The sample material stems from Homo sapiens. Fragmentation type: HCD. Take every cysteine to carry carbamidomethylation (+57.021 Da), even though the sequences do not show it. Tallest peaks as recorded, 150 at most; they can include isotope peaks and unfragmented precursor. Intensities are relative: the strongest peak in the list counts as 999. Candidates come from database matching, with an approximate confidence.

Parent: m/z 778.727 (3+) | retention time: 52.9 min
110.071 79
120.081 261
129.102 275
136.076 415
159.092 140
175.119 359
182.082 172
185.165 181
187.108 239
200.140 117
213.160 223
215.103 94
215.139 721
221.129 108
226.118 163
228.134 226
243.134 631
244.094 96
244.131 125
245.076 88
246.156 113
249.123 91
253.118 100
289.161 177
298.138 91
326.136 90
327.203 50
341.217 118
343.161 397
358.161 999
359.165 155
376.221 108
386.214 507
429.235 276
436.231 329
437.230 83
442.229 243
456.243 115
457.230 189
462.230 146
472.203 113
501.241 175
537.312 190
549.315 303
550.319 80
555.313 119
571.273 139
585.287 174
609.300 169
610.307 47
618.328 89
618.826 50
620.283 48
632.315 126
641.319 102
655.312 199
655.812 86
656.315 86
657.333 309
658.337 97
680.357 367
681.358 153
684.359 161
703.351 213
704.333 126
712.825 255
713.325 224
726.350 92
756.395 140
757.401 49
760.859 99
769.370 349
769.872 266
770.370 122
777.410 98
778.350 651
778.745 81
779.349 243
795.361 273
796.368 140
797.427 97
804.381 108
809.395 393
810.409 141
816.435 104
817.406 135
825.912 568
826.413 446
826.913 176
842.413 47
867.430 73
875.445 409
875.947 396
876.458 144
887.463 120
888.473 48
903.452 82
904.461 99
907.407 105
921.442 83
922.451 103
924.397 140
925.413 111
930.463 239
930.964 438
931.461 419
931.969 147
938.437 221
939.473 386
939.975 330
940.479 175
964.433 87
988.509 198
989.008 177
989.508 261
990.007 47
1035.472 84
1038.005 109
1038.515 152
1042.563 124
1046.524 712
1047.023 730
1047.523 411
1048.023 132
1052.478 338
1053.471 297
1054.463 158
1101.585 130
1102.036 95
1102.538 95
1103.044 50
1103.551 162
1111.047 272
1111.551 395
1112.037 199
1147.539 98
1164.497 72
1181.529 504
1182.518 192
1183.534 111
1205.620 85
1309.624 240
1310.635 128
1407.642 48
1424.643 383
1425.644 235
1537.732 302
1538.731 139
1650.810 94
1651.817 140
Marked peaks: 120.081 (immonium F), 175.119 (y1), 185.165 (int. VL-CO), 187.108 (int. DV-CO), 200.140 (int. VQ-CO), 213.160 (int. VL), 215.103 (int. DV), 215.139 (a2), 228.134 (int. VQ), 243.134 (b2), 244.094 (int. EN), 244.131 (int. DK), 245.076 (int. ED), 289.161 (y2), 327.203 (int. VQV), 341.217 (int. QVL), 343.161 (int. DVQ), 358.161 (b3), 359.165 (b3 M+1), 429.235 (a4), 436.231 (y3), 437.230 (y3 M+1), 442.229 (int. DVQV), 457.230 (b4), 472.203 (int. EDVQ), 549.315 (y4), 550.319 (y4 M+1), 585.287 (b5), 655.312 (y10(2+)), 655.812 (y10(2+) M+1), 656.315 (y10(2+) M+2), 680.357 (y5), 681.358 (y5 M+1), 684.359 (b6), 712.825 (y11(2+)), 713.325 (y11(2+) M+1), 760.859 (y12-NH3(2+)), 769.370 (y12(2+)), 769.872 (y12(2+) M+1), 770.370 (y12(2+) M+2), 809.395 (y6), 817.406 (y13-NH3(2+)), 825.912 (y13(2+)), 826.413 (y13(2+) M+1), 826.913 (y13(2+) M+2), 875.445 (y14(2+)), 875.947 (y14(2+) M+1), 930.463 (y15-H2O(2+)), 930.964 (y15-NH3(2+)), 931.461 (y15-NH3(2+) M+1), 931.969 (y15-NH3(2+) M+2), 938.437 (y7), 939.473 (y15(2+)), 939.975 (y15(2+) M+1), 940.479 (y15(2+) M+2), 1035.472 (y8-NH3), 1038.005 (y17-NH3(2+)), 1038.515 (y17-NH3(2+) M+1), 1046.524 (y17(2+)), 1047.023 (y17(2+) M+1), 1047.523 (y17(2+) M+2), 1048.023 (y17(2+) M+3), 1052.478 (y8), 1102.036 (y18-H2O(2+)), 1102.538 (y18-H2O(2+) M+1), 1103.044 (y18-H2O(2+) M+2), 1111.047 (y18(2+)), 1111.551 (y18(2+) M+1), 1164.497 (y9-NH3), 1181.529 (y9), 1309.624 (y10), 1310.635 (y10 M+1), 1424.643 (y11), 1425.644 (y11 M+1), 1537.732 (y12), 1538.731 (y12 M+1), 1650.810 (y13), 1651.817 (y13 M+1)
Plausible peptides: {"IEDVQVLLDKENEEMLFNR": "99%"}
Elemental formula: C101H164N26O35S; Explained intensity: 66%; Cleavages seen: 18 of 18; From protein: Carboxypeptidase A2 (CPA2, P48052); Location: 92-110; Stretches of unproven order: none